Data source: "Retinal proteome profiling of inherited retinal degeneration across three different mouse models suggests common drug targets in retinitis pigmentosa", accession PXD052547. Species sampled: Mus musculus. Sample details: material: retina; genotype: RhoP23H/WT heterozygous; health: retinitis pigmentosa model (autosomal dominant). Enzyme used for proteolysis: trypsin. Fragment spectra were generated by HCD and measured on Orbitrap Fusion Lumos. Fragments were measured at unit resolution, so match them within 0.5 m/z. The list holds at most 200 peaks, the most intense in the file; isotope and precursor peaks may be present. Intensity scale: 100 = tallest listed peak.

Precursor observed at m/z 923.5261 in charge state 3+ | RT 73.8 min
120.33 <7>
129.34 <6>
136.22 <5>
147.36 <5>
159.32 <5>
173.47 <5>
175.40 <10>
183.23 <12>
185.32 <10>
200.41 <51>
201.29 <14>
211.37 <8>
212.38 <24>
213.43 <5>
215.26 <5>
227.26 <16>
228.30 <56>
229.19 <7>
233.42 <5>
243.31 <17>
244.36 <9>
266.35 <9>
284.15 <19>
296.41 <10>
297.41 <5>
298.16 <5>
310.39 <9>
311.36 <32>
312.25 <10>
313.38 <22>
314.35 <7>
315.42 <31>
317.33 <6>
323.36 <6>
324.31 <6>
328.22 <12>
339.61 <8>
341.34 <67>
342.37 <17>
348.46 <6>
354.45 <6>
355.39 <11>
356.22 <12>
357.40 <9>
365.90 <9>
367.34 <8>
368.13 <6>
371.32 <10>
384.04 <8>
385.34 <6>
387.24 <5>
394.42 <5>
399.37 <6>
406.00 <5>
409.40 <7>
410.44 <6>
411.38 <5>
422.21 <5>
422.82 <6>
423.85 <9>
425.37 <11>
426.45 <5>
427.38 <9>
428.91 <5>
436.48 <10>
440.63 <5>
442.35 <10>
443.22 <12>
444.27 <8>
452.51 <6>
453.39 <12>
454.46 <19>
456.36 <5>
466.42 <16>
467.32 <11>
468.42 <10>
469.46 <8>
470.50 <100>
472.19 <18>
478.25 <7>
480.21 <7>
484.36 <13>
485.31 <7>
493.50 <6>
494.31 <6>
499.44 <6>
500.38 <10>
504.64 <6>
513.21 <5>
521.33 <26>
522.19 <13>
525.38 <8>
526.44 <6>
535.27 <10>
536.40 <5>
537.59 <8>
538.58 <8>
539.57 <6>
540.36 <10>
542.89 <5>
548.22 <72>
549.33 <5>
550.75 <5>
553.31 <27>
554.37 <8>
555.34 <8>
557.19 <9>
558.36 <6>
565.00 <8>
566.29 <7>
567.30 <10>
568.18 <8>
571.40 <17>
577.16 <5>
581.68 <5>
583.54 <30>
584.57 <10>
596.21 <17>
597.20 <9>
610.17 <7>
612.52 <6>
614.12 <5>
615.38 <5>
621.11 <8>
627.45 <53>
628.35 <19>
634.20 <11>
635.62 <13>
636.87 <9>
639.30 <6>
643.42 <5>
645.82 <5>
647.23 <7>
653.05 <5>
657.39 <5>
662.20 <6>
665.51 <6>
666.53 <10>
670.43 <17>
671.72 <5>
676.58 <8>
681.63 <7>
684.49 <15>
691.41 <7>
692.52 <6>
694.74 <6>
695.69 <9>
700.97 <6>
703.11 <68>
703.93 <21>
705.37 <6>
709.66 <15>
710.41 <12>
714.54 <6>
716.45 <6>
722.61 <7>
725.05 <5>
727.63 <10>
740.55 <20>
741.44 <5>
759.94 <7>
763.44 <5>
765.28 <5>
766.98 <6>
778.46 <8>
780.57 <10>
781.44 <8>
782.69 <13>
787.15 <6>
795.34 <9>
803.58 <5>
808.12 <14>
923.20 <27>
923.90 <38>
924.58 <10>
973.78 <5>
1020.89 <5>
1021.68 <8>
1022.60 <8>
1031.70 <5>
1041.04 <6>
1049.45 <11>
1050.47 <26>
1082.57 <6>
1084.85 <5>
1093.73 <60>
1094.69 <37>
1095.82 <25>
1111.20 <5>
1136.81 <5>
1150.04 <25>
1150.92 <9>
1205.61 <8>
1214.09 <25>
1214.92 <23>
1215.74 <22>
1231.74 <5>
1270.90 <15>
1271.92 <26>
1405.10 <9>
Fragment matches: 147.36 -> y1 +K, 315.42 -> y3 +PA, 627.45 -> y6 +PSK, 740.55 -> y7 +L, 548.22 -> y11^2, 1405.10 -> y14 +PNV, 703.11 -> y14^2, 808.12 -> y16^2 +PL, 1150.04 -> y23^2, 1270.90 -> y25^2 +LE, 228.30 -> b2 +NL, 341.34 -> b3 +L, 470.50 -> b4 +E, 583.54 -> b5 +I, 670.43 -> b6 +S, 727.63 -> b7 +G, 453.39 -> b4-NH3, 313.38 -> a3, 200.41 -> a2 or y2-H2O, 584.57 -> b5 M+1, 628.35 -> y6 M+1, 741.44 -> y7 M+1
Call: NLLEISGPETVPLPNVPSVALPSKPAK with an M+1 precursor, 80%; or NLLEISGPETVPLPN[Deamidated]VPSVALPSKPAK, 5%
The 1 Da shift has two readings: isotope or deamidation.
From protein: Charged multivesicular body protein 4b (Chmp4b, Q9D8B3) | Protein's organism: Mus musculus | Observed mass: 2767.556 Da (M+1 peak)